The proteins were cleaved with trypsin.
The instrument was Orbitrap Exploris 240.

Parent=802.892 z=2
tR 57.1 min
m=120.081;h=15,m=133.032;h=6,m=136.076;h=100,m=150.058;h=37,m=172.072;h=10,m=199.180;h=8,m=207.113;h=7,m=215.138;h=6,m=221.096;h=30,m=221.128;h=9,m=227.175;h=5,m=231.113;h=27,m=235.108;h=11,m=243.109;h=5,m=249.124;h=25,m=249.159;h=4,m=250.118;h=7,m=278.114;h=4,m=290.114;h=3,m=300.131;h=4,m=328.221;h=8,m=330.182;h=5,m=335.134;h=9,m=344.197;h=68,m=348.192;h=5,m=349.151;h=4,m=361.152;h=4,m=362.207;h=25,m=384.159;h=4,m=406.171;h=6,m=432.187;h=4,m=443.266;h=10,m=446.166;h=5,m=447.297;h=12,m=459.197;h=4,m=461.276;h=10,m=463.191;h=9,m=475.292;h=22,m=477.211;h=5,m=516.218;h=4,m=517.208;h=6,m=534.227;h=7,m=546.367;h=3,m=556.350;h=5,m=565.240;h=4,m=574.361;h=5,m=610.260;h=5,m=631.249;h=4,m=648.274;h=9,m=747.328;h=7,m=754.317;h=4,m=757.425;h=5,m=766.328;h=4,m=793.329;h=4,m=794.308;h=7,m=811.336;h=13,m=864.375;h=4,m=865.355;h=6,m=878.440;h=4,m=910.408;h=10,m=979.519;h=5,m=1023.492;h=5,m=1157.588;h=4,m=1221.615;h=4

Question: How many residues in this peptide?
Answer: Residues: 16.

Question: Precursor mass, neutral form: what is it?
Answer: From (m/z − 1.00728) × 2 we get 1603.769 Da.

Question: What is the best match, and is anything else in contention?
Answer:
  FTIIVGGSFGAGNYAM (confidence 0.99)

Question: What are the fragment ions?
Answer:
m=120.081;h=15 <immonium F>,m=133.032;h=6 <n/a>,m=136.076;h=100 <immonium Y>,m=150.058;h=37 <y1>,m=172.072;h=10 <int(GN)>,m=199.180;h=8 <int(II-CO)>,m=207.113;h=7 <int(SF-CO)>,m=215.138;h=6 <int(TI)>,m=221.096;h=30 <y2>,m=221.128;h=9 <a2>,m=227.175;h=5 <int(II)>,m=231.113;h=27 <b2-H2O>,m=235.108;h=11 <int(SF)>,m=243.109;h=5 <int(AGN)>,m=249.124;h=25 <b2>,m=249.159;h=4 <n/a>,m=250.118;h=7 <int(NY-CO)>,m=278.114;h=4 <int(NY)>,m=290.114;h=3 <n/a>,m=300.131;h=4 <int(GAGN)>,m=328.221;h=8 <int(TII)>,m=330.182;h=5 <n/a>,m=335.134;h=9 <int(GNY)>,m=344.197;h=68 <b3-H2O>,m=348.192;h=5 <n/a>,m=349.151;h=4 <int(NYA)>,m=361.152;h=4 <n/a>,m=362.207;h=25 <b3>,m=384.159;h=4 <y3>,m=406.171;h=6 <int(AGNY)>,m=432.187;h=4 <n/a>,m=443.266;h=10 <n/a>,m=446.166;h=5 <n/a>,m=447.297;h=12 <a4>,m=459.197;h=4 <n/a>,m=461.276;h=10 <n/a>,m=463.191;h=9 <n/a>,m=475.292;h=22 <b4>,m=477.211;h=5 <n/a>,m=516.218;h=4 <n/a>,m=517.208;h=6 <n/a>,m=534.227;h=7 <n/a>,m=546.367;h=3 <a5>,m=556.350;h=5 <b5-H2O>,m=565.240;h=4 <n/a>,m=574.361;h=5 <b5>,m=610.260;h=5 <n/a>,m=631.249;h=4 <n/a>,m=648.274;h=9 <n/a>,m=747.328;h=7 <n/a>,m=754.317;h=4 <n/a>,m=757.425;h=5 <b8-H2O>,m=766.328;h=4 <n/a>,m=793.329;h=4 <n/a>,m=794.308;h=7 <n/a>,m=811.336;h=13 <n/a>,m=864.375;h=4 <n/a>,m=865.355;h=6 <n/a>,m=878.440;h=4 <n/a>,m=910.408;h=10 <n/a>,m=979.519;h=5 <b10>,m=1023.492;h=5 <n/a>,m=1157.588;h=4 <n/a>,m=1221.615;h=4 <n/a>

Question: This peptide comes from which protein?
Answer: Propionyl CoA carboxylase beta subunit (lpg1827, Q5ZUH1, Legionella pneumophila), residues 409 to 424.

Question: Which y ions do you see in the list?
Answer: y1, y2 and y3.

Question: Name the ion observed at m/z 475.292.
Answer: The m/z 475.292 peak is b4, meaning the first 4 residues (FTII), charge 1+.

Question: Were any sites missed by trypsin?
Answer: No, none.